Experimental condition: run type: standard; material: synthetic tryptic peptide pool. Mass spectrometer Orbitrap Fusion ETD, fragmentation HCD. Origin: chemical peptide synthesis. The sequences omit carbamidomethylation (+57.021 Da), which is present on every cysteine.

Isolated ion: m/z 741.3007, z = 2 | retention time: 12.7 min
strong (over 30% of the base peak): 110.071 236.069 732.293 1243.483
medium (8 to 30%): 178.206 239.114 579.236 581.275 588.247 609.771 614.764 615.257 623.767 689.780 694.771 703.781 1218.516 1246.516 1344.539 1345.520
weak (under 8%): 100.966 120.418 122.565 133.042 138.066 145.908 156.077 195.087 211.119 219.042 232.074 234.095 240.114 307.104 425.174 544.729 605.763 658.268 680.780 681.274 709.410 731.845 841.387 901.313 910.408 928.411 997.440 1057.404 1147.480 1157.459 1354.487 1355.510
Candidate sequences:
1. HTGERPYSCSACG (99%)
Molecular formula: C58H88N20O22S2
Theoretical neutral mass: 1480.5823 Da
Matched intensity: 83%
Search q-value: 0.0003
Precursor neutral mass: 1480.587 Da
Order taken from the database: G3-E4, P6-Y7
Peak labels: 236.069 [y2] | 307.104 [y3] | 901.313 [y8] | 1057.404 [y9] | 1243.483 [y11] | 1344.539 [y12] | 239.114 [b2] | 425.174 [b4] | 581.275 [b5] | 841.387 [b7] | 928.411 [b8] | 544.729 [b9^2] | 588.247 [b10^2] | 1246.516 [b11] | 623.767 [b11^2] | 703.781 [b12^2] | 910.408 [b8-H2O] | 1157.459 [b10-H2O] | 579.236 [b10-H2O^2] | 614.764 [b11-H2O^2] | 615.257 [b11-NH3^2] | 694.771 [b12-H2O^2] | 211.119 [a2] | 1218.516 [a11] | 732.293 [p-H2O^2] | 232.074 [AC internal] | 110.071 [immonium H] | 133.042 [immonium C(cam)] | 240.114 [b2+i] | 1345.520 [y12+i]